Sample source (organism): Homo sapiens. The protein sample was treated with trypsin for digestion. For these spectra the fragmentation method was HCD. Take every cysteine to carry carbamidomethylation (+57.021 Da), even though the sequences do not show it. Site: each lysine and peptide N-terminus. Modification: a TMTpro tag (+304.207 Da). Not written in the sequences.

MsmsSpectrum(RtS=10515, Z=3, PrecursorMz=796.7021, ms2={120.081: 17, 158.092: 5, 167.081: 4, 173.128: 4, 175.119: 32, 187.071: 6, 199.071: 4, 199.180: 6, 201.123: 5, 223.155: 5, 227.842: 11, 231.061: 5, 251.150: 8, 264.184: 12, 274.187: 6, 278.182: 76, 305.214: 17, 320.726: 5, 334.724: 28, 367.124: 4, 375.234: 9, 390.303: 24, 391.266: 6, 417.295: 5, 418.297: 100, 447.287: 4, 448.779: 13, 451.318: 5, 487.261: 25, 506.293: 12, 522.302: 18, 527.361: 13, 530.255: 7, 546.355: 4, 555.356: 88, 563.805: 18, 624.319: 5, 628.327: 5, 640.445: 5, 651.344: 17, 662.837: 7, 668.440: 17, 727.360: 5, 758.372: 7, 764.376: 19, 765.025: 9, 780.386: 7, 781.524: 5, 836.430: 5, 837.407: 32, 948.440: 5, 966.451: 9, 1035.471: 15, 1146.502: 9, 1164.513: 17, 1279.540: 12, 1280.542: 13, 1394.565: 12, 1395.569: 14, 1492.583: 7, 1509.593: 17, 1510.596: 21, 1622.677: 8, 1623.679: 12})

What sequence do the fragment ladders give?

The precursor m/z of 796.7021 at charge 3+ translates to a neutral mass of 2387.084 Da.

Take water plus a proton (19.018) as the start and read the y series from the C-terminus:
y1 175.119: +156.101 = R
y2 274.187: +99.068 = V
y3 375.234: +101.047 = T
y4 522.302: +147.068 = F
y5 651.344: +129.042 = E
y6 780.386: +129.042 = E
y7 837.407: +57.021 = G
y8 966.451: +129.044 = E
Last y ion to MH+: 1421.64 = an unread stretch

Stepping through the b ions from the N-terminus, beginning from a proton (1.007):
b1 418.297: +417.290 = L/I with the terminal +304.21
b2 555.356: +137.059 = H
b3 668.440: +113.084 = L/I
b4 781.524: +113.084 = L/I

b 781.524 plus y 966.451 differs from the neutral mass plus two protons by 641.12 = an unread stretch

Combined: LHLL[gap 641.12]EGEEFTVR. These steps give only the mass of each gap. Each L may be isoleucine.

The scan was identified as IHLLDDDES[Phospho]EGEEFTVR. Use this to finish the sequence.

DDDES[Phospho] accounts for the 641.12 gap (calc. 641.122).
Whole peptide: calculated 2387.085 Da, measured 2387.084.

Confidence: confident, 99%
Assignments: {"y1": 175.119, "y2": 274.187, "y3": 375.234, "y4": 522.302, "y5": 651.344, "y6": 780.386, "y7": 837.407, "y8": 966.451, "b1": 418.297, "b2": 555.356, "b2++": 278.182, "b3": 668.440, "b3++": 334.724, "b4": 781.524, "b4++": 391.266, "b5++": 448.779, "b6++": 506.293, "b7++": 563.805, "b8++": 628.327, "y1-NH3": 158.092, "y8-H2O": 948.440, "y9-H3PO4": 1035.471, "y10-H3PO4": 1164.513, "y11-H3PO4": 1279.540, "y12-H3PO4": 1394.565, "y13-H3PO4": 1509.593, "y14-H3PO4": 1622.677, "b9-H3PO4++": 662.837, "b10-H3PO4++": 727.360, "a1": 390.303, "a2": 527.361, "a3": 640.445, "int TV-CO": 173.128, "int EG": 187.071, "int TV": 201.123, "int HL-CO": 223.155, "int DD": 231.061, "int HL": 251.150, "immonium F": 120.081, "cleaved tag": 305.214, "y11-H3PO4 isotope": 1280.542, "y12-H3PO4 isotope": 1395.569, "y13-H3PO4 isotope": 1510.596, "y14-H3PO4 isotope": 1623.679}